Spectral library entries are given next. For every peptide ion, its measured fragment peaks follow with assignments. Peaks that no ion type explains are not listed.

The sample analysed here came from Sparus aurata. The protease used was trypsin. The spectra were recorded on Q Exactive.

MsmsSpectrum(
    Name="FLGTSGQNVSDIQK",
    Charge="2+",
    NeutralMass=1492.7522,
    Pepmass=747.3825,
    mz=[120.080, 129.102, 130.086, 147.112, 233.164, 258.144, 261.158, 275.170, 388.254, 590.311, 803.422, 988.501, 1075.532, 1233.600],
    intensity=[100, 35, 13, 21, 65, 11, 28, 10, 8, 28, 16, 19, 16, 32],
    annotation=["Imm-F", "y1-H2O", "y1-NH3", "y1", "a2", "y2-NH3", "b2", "y2", "y3", "y5", "y7", "y9", "y10", "y12"]
)
Assignment confidence: 0.99